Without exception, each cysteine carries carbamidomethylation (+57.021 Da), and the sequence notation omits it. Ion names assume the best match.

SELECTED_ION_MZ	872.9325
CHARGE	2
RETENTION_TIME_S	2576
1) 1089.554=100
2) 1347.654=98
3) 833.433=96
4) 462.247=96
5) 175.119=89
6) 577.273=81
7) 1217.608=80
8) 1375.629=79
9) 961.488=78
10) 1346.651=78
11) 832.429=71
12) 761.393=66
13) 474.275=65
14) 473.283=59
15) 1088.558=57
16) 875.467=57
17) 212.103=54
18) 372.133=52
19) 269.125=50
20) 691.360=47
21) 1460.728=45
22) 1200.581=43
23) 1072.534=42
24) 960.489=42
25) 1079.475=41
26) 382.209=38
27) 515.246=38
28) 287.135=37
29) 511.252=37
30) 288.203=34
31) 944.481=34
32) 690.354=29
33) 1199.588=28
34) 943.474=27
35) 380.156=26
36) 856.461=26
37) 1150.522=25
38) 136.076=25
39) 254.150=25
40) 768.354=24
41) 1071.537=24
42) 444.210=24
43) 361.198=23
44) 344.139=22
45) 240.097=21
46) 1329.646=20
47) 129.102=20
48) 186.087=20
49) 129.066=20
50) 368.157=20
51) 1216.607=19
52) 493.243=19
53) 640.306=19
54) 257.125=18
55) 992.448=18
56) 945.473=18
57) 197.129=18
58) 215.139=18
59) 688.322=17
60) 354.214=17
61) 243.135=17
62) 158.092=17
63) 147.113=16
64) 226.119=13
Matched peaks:
y1 +R 175.119
y2 +W 361.198
y3 +T 462.247
y4 +D 577.273
y5 +I 690.354
y6 +A 761.393
y7 +A 832.429
y8 +Q 960.489
y9 +Q 1088.558
y10 +Q 1216.607
b2 +GA 129.066
b3 +G 186.087
b4 +T 287.135
y10-NH3 1199.588
b4-H2O 269.125
b5-H2O 382.209
b6-H2O 511.252
b8-NH3 768.354
a3 158.092
Top hit: GAGTLEQQQAAIDTWR
Estimated confidence: secure, 99%
Modified residues: none; Molecular formula: C74H117N23O26; Precursor error: -2.0 ppm; Matched intensity: 33%; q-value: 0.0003; Measured neutral mass: 1743.850 Da; Order not shown by the fragments: G1-A2, L5-E6

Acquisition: The proteins were cleaved with trypsin. Instrument: Q Exactive Plus; fragmentation: HCD.